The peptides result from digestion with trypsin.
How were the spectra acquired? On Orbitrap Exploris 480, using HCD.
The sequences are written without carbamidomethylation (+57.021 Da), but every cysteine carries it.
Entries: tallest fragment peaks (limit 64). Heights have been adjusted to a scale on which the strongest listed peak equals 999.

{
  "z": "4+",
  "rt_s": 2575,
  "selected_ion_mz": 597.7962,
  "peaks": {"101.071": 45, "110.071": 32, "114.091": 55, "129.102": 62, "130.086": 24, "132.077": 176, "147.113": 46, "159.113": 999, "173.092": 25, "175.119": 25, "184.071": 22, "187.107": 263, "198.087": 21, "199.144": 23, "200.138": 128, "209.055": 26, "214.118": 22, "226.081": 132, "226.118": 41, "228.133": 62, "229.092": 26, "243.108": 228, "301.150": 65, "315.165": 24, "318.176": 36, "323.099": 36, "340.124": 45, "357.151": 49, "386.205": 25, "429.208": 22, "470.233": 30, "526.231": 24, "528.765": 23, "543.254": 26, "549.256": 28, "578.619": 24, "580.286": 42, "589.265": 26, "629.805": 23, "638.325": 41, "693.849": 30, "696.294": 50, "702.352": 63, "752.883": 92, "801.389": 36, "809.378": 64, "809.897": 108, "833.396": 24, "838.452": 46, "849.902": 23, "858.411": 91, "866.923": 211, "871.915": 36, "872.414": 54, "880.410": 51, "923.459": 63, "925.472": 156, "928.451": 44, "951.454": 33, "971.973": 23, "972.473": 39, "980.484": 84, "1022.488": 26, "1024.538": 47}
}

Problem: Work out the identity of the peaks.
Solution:
* 147.113 = y(1)
* 838.452 = y(7)
* 925.472 = y(8)
* 1024.538 = y(9)
* 638.325 = y(11)^2
* 702.352 = y(12)^2
* 752.883 = y(13)^2
* 809.897 = y(14)^2
* 866.923 = y(15)^2
* 923.459 = y(16)^2
* 980.484 = y(17)^2
* 187.107 = b(2)
* 301.150 = b(3)
* 429.208 = b(4)
* 543.254 = b(5)
* 129.102 = y(1)-H2O
* 130.086 = y(1)-NH3
* 629.805 = y(11)-NH3^2
* 693.849 = y(12)-NH3^2
* 801.389 = y(14)-NH3^2
* 858.411 = y(15)-NH3^2
* 971.973 = y(17)-NH3^2
* 526.231 = b(5)-NH3
* 159.113 = a(2)
* 200.138 = internal NL-CO
* 214.118 = internal VN
* 228.133 = internal NL
* 229.092 = internal NN
* 243.108 = internal NQ
* 357.151 = internal NQN
* 470.233 = internal NQNL
* 101.071 = Imm-Q
* 110.071 = Imm-H
* 972.473 = y(17)-NH3^2 iso1

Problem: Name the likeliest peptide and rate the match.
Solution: SVNQNLNNTQNHVSSGYRVEK 0.99

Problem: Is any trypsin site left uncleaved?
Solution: Total missed: 1 (after R18).

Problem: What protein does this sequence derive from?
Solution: Flagellin (flaA, Q1MLE1, Rhizobium johnstonii), residues 19 to 39; number of other genes with the same peptide: 1.